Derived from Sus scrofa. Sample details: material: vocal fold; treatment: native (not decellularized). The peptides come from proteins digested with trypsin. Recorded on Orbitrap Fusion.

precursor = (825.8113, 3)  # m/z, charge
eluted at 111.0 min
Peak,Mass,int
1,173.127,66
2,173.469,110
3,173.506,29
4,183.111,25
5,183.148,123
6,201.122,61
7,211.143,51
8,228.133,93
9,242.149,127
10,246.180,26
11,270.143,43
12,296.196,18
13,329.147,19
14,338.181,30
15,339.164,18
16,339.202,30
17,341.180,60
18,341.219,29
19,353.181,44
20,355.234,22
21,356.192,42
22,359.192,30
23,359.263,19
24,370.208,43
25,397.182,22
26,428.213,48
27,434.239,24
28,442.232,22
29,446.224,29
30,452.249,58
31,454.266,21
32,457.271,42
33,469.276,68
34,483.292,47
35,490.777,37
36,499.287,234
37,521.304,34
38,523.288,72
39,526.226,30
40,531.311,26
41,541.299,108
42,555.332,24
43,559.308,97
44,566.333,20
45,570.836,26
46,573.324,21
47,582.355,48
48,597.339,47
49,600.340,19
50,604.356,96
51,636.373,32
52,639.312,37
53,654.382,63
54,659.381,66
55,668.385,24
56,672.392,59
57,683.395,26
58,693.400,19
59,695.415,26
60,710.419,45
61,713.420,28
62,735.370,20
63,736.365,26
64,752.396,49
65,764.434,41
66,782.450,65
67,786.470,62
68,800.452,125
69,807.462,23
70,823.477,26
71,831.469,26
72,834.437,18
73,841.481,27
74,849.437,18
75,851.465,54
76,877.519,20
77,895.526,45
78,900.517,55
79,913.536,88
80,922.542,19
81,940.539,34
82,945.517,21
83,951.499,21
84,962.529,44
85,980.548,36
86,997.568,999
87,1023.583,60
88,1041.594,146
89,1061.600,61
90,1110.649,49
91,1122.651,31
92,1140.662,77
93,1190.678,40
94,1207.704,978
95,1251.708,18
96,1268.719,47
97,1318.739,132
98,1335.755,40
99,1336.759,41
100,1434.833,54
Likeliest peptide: VTSASILQLQVQPLPNGQELLVK
Estimated confidence: 0.99
Alternative assignments: n/a
Chemical formula: C111H191N29O34 | Calculated mass: 2474.4108 Da | Precursor mass error: +0.5 ppm | Organism: Sus scrofa | Residues the ladder does not order: V1-T2, S3-A4, G17-L20, V22-K23
Annotation: 246.18 [y2 +VK], 359.26 [y3 +L], 786.47 [y7], 900.52 [y8 +N], 997.57 [y9 +P], 499.29 [y9 2+], 1110.65 [y10 +L], 1207.70 [y11 +P], 604.36 [y11 2+], 1335.76 [y12 +Q], 668.39 [y12 2+], 1434.83 [y13 +V], 201.12 [b2 +VT], 359.19 [b4 +SA], 446.22 [b5 +S], 559.31 [b6 +I], 672.39 [b7 +L], 800.45 [b8 +Q], 913.54 [b9 +L], 1041.59 [b10 +Q], 1140.66 [b11 +V], 1268.72 [b12 +Q], 980.55 [y9-NH3], 490.78 [y9-NH3 2+], 1190.68 [y11-NH3], 1318.74 [y12-NH3], 659.38 [y12-H2O 2+], 183.11 [b2-H2O], 270.14 [b3-H2O], 341.18 [b4-H2O], 428.21 [b5-H2O], 541.30 [b6-H2O], 654.38 [b7-H2O], 895.53 [b9-H2O], 1023.58 [b10-H2O], 1122.65 [b11-H2O], 173.13 [a2], 531.31 [a6], 183.15 [internal-PL-CO], 211.14 [internal-PL], 228.13 [internal-QV], 242.15 [internal-LQ], 339.20 [internal-QPL], 341.22 [internal-LQV], 355.23 [internal-ILQ], 356.19 [internal-QVQ], 370.21 [internal-QLQ], 397.18 [internal-PNGQ], 469.28 [internal-QLQV], 483.29 [internal-LQLQ], 526.23 [internal-PNGQE], 639.31 [internal-PNGQEL], 1336.76 [y12 isotope]